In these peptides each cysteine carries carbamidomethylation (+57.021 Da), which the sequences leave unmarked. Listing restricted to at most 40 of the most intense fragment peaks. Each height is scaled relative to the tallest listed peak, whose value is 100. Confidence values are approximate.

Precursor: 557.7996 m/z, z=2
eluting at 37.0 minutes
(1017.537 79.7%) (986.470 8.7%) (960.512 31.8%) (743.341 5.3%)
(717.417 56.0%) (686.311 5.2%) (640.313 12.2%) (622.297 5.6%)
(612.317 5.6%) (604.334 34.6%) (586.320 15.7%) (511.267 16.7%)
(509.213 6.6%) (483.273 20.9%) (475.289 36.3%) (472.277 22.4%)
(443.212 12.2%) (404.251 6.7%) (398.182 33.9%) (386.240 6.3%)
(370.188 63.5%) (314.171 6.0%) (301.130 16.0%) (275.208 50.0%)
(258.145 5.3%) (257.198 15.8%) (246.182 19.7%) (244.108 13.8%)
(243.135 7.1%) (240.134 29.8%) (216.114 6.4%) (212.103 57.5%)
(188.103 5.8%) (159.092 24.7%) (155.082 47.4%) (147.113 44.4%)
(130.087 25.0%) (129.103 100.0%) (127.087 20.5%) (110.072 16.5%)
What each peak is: {"y1+": 147.113, "y2+": 275.208, "y3+": 404.251, "y4+": 475.289, "y5+": 604.334, "y6+": 717.417, "y8+": 960.512, "y9+": 1017.537, "b2+": 155.082, "b3+": 212.103, "b4+": 398.182, "b5+": 511.267, "b6+": 640.313, "y1-H2O+": 129.103, "y1-NH3+": 130.087, "y2-H2O+": 257.198, "y3-H2O+": 386.240, "y5-H2O+": 586.320, "b6-H2O+": 622.297, "a2+": 127.087, "a4+": 370.188, "a5+": 483.273, "a6+": 612.317, "internal GW-CO": 216.114, "internal EK-H2O": 240.134, "internal LE": 243.135, "internal GW": 244.108, "internal EK": 258.145, "internal GGW": 301.130, "internal LEA": 314.171, "internal LEAE": 443.212, "imm. W": 159.092}
Candidate: PGGWLEAEKK (prob. 99%)
PTMs: none
Formula: C51H79N13O15
Calculated monoisotopic mass: 1113.5819 Da
Precursor error: +2.5 ppm
Explained intensity: 91%
Protein match: Protein-lysine methyltransferase METTL21C (METTL21C, Q5VZV1)
Protein's organism: Homo sapiens
Neutral mass: 1113.585 Da
Stretches of unproven order: none

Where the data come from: The sample was taken from Homo sapiens. The fragments were produced by HCD.